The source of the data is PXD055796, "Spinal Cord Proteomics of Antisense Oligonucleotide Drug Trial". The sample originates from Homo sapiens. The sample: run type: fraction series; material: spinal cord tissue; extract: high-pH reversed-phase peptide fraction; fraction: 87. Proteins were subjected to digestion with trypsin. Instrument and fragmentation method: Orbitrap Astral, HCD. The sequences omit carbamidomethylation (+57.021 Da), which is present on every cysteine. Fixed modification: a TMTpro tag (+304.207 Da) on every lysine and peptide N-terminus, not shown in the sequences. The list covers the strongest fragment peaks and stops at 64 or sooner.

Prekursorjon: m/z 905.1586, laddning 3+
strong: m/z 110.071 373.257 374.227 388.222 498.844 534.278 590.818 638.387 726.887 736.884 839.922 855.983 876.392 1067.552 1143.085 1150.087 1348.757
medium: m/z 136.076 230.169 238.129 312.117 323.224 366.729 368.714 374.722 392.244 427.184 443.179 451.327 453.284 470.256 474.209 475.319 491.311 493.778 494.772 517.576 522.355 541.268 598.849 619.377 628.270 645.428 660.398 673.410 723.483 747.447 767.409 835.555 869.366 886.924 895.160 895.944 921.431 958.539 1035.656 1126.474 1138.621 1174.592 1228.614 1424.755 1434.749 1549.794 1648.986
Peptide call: SVFHYEIANSPEEAISLAK
Reliability: 99%
Other contenders: -
Modifications: only the fixed ones | Elemental formula: C111[13C]14H195N25[15N]4O37 | Error: -2.9 ppm | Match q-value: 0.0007 | From protein: 14-3-3 protein sigma (SFN, P31947) | Taxon: Homo sapiens | Order taken from the database: Y5-E6, A8-N9, E13-A14, I15-L17
Peaks accounted for:
110.071 → Imm-H
136.076 → Imm-Y
388.222 → b4++
392.244 → b1
427.184 → int. PEEA
443.179 → int. SPEE
451.327 → y1
491.311 → b2
522.355 → y2
534.278 → b6++
590.818 → b7++
638.387 → b3
726.887 → b10++
835.555 → y5
839.922 → b12++
895.944 → b13-NH3++
1035.656 → y7
1067.552 → b6
1348.757 → y10
1434.749 → b10-H2O
1549.794 → b11